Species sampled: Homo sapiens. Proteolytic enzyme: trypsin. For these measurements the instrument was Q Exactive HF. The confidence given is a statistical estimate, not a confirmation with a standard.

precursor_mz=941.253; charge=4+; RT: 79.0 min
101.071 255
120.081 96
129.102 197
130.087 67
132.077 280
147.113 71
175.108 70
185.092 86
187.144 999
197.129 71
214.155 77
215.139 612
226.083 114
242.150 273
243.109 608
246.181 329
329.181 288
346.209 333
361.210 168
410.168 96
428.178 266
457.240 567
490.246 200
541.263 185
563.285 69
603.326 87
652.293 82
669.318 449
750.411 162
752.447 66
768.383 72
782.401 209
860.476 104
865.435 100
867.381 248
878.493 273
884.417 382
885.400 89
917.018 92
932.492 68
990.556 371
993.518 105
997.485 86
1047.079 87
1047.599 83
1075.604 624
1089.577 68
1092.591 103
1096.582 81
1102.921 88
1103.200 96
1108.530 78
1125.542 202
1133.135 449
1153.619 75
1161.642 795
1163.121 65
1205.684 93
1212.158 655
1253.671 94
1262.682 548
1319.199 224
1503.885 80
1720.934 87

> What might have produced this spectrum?
TLNQPDSQLQLTTGN[Deamidated]GLFLSEGLKLVDKFLEDVK
Confidence: 98%

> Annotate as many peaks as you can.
{"187.144": "a2", "1161.642": "y21^2", "1212.158": "y22^2", "1075.604": "y19^2", "215.139": "b2", "243.109": "NQ internal", "457.240": "b4", "1262.682": "y23^2", "669.318": "b6", "1133.135": "y20^2", "884.417": "b8", "990.556": "y17^2", "246.181": "y2", "329.181": "b3", "242.150": "QL internal", "878.493": "y7", "428.178": "QPDS internal", "101.071": "imm Q", "867.381": "b8-NH3", "1319.199": "y24^2", "1125.542": "b10", "490.246": "y4", "129.102": "y1-H2O", "541.263": "PDSQL internal", "361.210": "y3", "750.411": "y6", "993.518": "y8", "860.476": "y15^2", "1092.591": "y9", "120.081": "imm F", "1253.671": "y23-H2O^2", "1205.684": "y10", "917.018": "y16^2", "603.326": "y5", "1047.079": "y18^2", "997.485": "b9", "652.293": "b6-NH3", "1503.885": "y13", "1108.530": "b10-NH3", "214.155": "QL-CO internal", "147.113": "y1", "197.129": "b2-H2O", "130.087": "y1-NH3", "752.447": "y13^2"}

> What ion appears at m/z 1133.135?
Peak at m/z 1133.135, assigned y20^2: the last 20 residues (NGLFLSEGLKLVDKFLEDVK), charge 2+.

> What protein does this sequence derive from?
Alpha-1-antitrypsin (SERPINA1, P01009), residues 126 to 159.

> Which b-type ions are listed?
b2, b3, b4, b6, b8, b9 and b10.